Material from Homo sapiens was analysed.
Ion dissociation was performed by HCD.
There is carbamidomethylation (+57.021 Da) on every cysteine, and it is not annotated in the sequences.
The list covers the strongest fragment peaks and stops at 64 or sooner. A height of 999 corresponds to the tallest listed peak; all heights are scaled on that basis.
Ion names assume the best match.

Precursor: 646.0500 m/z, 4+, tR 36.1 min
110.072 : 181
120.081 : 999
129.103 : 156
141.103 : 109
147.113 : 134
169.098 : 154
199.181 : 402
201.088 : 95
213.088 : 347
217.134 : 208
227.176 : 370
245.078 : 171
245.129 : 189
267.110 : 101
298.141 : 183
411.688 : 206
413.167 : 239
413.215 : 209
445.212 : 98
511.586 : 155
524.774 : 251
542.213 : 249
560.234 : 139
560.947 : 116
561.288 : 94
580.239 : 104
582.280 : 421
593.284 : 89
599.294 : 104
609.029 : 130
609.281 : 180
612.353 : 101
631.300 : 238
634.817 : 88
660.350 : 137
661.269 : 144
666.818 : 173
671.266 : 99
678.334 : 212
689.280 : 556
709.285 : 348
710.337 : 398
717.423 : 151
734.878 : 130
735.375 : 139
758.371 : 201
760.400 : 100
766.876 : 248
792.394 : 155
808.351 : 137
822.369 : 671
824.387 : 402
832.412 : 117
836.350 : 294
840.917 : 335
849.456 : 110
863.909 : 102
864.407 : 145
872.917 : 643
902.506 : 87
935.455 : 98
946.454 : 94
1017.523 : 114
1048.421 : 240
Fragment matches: 120.08 (imm. F); 689.28 (b6); 836.35 (b7); 542.21 (internal PAEDE); 1048.42 (b9); 413.17 (internal PAED); 217.13 (a2); 245.13 (b2); 298.14 (internal PAE); 110.07 (imm. H); 560.23 (b5); 808.35 (a7); 671.27 (b6-H2O); 445.21 (b4)
Proposed peptide: FPAEDEFPDLSAHN[+0.9840]NHMAKVLTP
Estimated confidence: 0.40
Other candidates: FPAEDEFPDLSAHNN[+0.9840]HMAKVLTP (confidence 0.35); FPAEDEFPDLSAHNNHMAKVLTP as its M+1 isotope (confidence 0.10)
Protein match: Creatine kinase B-type (CKB, P12277) | Protein positions: 14-36 | Protein's organism: Homo sapiens | Observed mass: 2580.171 Da